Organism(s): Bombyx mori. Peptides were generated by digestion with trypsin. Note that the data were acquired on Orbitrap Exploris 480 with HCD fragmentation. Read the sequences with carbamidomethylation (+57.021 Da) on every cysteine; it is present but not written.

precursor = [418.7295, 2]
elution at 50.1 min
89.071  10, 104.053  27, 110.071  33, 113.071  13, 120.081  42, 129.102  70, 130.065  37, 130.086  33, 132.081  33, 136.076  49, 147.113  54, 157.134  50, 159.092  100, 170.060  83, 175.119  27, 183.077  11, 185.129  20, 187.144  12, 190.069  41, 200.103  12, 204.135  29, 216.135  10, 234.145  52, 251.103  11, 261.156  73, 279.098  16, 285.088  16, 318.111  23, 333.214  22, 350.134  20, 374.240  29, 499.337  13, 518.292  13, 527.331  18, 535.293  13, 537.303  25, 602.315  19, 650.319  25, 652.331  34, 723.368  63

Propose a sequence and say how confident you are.
IADYLGGK
Confidence in the match: secure
Other candidates: n/a

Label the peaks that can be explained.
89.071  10 unknown, 104.053  27 unknown, 110.071  33 unknown, 113.071  13 unknown, 120.081  42 unknown, 129.102  70 y1-18, 130.065  37 unknown, 130.086  33 y1-17, 132.081  33 unknown, 136.076  49 Y immonium, 147.113  54 y1, 157.134  50 a2, 159.092  100 unknown, 170.060  83 unknown, 175.119  27 unknown, 183.077  11 unknown, 185.129  20 b2, 187.144  12 unknown, 190.069  41 unknown, 200.103  12 unknown, 204.135  29 y2, 216.135  10 unknown, 234.145  52 unknown, 251.103  11 unknown, 261.156  73 y3, 279.098  16 unknown, 285.088  16 unknown, 318.111  23 unknown, 333.214  22 unknown, 350.134  20 int. ADY, 374.240  29 y4, 499.337  13 unknown, 518.292  13 unknown, 527.331  18 unknown, 535.293  13 unknown, 537.303  25 y5, 602.315  19 unknown, 650.319  25 unknown, 652.331  34 y6, 723.368  63 y7

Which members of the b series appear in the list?
b2.

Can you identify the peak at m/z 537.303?
The identity of the m/z 537.303 peak is y5: the last 5 residues (YLGGK), charge 1+.

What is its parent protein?
Uncharacterized protein (A0A8R1WNL8), residues 348 to 355 (not unique: other genes encoding it, 1).